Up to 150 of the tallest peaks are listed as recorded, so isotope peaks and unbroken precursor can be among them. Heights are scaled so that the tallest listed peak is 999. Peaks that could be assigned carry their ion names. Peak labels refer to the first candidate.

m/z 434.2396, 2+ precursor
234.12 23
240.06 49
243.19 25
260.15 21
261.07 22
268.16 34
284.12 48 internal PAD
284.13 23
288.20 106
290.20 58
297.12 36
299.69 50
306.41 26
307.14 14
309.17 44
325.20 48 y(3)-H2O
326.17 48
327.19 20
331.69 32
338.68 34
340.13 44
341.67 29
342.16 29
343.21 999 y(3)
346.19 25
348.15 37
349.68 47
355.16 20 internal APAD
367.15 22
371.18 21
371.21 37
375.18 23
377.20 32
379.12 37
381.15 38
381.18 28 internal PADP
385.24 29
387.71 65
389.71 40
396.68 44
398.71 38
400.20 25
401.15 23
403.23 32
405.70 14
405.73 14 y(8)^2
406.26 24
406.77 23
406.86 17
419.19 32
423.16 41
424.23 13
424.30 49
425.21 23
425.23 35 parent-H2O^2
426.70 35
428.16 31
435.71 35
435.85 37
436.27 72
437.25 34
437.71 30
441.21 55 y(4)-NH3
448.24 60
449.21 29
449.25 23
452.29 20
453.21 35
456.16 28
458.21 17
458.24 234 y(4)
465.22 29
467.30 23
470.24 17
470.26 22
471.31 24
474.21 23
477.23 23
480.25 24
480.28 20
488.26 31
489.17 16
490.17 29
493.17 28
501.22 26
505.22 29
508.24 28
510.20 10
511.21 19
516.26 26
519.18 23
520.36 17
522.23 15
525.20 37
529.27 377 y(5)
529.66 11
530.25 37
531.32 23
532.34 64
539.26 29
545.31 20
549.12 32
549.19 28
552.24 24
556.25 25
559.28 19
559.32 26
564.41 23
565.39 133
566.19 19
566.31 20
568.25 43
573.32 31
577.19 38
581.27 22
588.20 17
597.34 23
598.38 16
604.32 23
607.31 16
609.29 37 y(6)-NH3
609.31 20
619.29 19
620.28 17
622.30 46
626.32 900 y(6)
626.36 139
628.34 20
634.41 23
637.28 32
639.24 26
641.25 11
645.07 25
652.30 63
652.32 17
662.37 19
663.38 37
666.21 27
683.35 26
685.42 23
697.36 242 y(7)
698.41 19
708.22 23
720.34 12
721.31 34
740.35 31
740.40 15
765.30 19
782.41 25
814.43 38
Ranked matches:
1) GLAPADPAR (0.99)
Modifications: none; Chemical formula: C37H62N12O12; Error: +4.2 ppm; Explained intensity: 42%; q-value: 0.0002; Source protein: chorismate mutase (BruAb1_1804, Q57B64); Neutral mass: 866.465 Da; Order taken from the database: P7-R9

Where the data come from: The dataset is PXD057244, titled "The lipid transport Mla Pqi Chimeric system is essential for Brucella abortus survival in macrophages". Derived from Brucella abortus. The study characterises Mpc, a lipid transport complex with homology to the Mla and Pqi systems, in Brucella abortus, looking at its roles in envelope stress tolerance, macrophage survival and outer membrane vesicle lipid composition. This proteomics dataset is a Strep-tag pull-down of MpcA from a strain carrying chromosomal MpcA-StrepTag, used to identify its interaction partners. Digestion of the proteins employed trypsin. Instrument = timsTOF Pro.